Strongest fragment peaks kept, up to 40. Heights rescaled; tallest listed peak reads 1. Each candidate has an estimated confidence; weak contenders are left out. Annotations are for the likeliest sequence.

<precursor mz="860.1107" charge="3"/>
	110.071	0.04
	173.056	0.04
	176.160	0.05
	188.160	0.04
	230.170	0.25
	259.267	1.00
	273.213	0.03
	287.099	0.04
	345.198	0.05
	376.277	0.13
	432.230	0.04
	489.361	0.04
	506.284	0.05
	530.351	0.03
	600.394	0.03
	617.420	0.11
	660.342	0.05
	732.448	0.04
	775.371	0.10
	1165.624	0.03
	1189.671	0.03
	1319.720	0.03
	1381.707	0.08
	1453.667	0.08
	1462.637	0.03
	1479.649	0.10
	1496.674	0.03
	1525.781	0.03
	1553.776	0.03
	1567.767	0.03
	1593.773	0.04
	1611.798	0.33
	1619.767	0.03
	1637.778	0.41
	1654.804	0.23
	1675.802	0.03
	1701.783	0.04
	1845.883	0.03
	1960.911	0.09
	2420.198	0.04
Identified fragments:
376.277: y1 +K(+229.16)
489.361: y2 +L
617.420: y3 +Q
732.448: y4 +N(+0.98)
345.198: b1 +(+229.16)-D
432.230: b2 +S
660.342: b4 +ID
775.371: b5 +D
1553.776: b9
1845.883: b11 +YE
1960.911: b12 +N(+0.98)
600.394: y3-NH3
1525.781: a9
230.170: tag ion
Ranking: {"(+229.16)-DSIDDYEK(+229.16)EYEN(+0.98)QLK(+229.16) at M+1": "90%"}
Molecular formula: C105[13C]12H180N21[15N]3O40; Calculated mass: 2576.3102 Da; Intensity explained: 26%; Cleavages seen: 9 of 14; Protein match: Stage III sporulation protein AG (spoIIIAG, P49784); Protein's organism: Bacillus subtilis; Precursor neutral mass: 2577.310 Da (M+1 peak); Order taken from the database: I3-D4, Y6-E9, Y10-E11

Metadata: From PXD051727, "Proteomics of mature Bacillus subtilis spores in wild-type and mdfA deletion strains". Sample origin: Bacillus subtilis PY79. For digestion, trypsin was used. MS instrument: Orbitrap Fusion.